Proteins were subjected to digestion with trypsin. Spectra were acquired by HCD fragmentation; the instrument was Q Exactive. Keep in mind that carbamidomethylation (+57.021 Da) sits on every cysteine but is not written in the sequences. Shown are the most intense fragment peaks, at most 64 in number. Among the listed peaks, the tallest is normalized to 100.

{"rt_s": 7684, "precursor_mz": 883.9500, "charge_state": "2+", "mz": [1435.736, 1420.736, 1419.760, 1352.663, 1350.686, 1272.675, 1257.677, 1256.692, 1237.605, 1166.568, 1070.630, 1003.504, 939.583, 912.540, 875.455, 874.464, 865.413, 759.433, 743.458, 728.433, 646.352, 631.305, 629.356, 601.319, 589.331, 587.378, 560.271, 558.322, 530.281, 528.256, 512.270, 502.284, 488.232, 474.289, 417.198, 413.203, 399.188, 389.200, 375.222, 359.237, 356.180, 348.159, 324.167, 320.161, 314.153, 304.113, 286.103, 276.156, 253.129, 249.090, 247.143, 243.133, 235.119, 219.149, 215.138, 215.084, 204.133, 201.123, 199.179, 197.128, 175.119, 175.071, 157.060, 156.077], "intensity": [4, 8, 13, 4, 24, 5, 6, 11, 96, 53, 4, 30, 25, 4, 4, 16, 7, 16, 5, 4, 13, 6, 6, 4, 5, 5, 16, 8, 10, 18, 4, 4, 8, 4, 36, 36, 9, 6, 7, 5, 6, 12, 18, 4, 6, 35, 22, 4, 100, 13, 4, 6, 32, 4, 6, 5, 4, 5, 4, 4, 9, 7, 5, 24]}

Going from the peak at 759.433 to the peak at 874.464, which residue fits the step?
They sit 115.031 apart, and that matches aspartate (D) (residue mass 115.027).

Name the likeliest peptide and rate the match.
SSELIAYEDLGTEAIR
Reliability: high

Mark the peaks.
y11 1237.605
y10 1166.568
b4 417.198
b3 304.113
y9 1003.504
y12 1350.686
b3-H2O 286.103
y8 874.464
y7 759.433
y6 646.352
b5 530.281
b4-H2O 399.188
y1 175.119
b2 175.071
int. EL 243.133
a4 389.200
int. EL-CO 215.138
y3 359.237
b2-H2O 157.060
y5 589.331
b5-H2O 512.270
a5 502.284
b6 601.319

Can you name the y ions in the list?
y1, y3, y5, y6, y7, y8, y9, y10, y11 and y12.

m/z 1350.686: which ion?
m/z: 1350.686 | Ion: y12 | Description: the last 12 residues (IAYEDLGTEAIR), charge 1+

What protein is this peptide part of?
C-terminal fumarate hydratase, class I (fumX, O67590), residues 137 to 152.